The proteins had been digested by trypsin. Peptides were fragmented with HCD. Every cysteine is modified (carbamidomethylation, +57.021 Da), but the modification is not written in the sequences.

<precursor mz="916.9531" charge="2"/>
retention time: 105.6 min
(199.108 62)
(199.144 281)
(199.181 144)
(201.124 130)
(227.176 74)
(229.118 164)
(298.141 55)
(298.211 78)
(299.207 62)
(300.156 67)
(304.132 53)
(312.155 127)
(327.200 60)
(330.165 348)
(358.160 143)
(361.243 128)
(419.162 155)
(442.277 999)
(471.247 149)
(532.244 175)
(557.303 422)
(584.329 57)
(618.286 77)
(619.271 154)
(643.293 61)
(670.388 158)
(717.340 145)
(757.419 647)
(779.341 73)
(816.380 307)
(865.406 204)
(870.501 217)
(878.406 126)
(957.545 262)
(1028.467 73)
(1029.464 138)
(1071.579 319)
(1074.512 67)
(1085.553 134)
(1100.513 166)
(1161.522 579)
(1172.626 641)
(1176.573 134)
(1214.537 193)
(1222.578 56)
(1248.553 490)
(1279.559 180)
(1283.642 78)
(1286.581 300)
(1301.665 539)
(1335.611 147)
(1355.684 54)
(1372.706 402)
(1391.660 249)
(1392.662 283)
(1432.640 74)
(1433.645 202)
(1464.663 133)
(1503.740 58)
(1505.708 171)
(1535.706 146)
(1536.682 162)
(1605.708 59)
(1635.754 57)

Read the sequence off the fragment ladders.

Neutral mass 1831.892 Da (precursor m/z 916.9531, 2+).

From a start of water plus a proton (19.018), the y ions read from the C-terminal end:
y 442.277: +423.259 = a stretch of undetermined residues
y 557.303: +115.026 = maybe D
y 670.388: +113.085 = L/I
y 757.419: +87.031 = S
y 870.501: +113.082 = L/I
y 957.545: +87.044 = S
y 1071.579: +114.034 = N
y 1172.626: +101.047 = T
y 1301.665: +129.039 = E
y 1372.706: +71.041 = A
y 1503.740: +131.034 = M
Delta mass, final y ion to intact peptide (MH+): 329.16 = a stretch of undetermined residues

For the b series, read from the N-terminus and start from a proton (1.007):
b2 229.118: +228.111 = possibly D + L/I, or E + V, or M + P (order not shown)
b3 330.165: +101.047 = T
b5 532.244: +202.079 = possibly A + M, or T + T (order not shown)

The steps fix {228.111}TMAETNSLSL{115.026}{423.259}, where a mass stands for residues that they leave open. L = Leu or Ile.

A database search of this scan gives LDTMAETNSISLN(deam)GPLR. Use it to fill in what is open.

228.111 = LD (calculated 228.111)
115.026 = N(deam) (calculated 115.027)
423.259 = GPLR (calculated 423.259)
Total: 1831.899 Da calculated, 1831.892 Da from the precursor.

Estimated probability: 0.99
Identified fragments: [(201.124, "a2"), (229.118, "b2"), (304.132, "TMA internal"), (312.155, "b3-18"), (330.165, "b3"), (419.162, "DTMA internal"), (442.277, "y4"), (532.244, "b5"), (557.303, "y5"), (670.388, "y6"), (757.419, "y7"), (870.501, "y8"), (957.545, "y9"), (1071.579, "y10"), (1172.626, "y11"), (1301.665, "y12"), (1355.684, "y13-17"), (1372.706, "y13"), (1503.740, "y14")]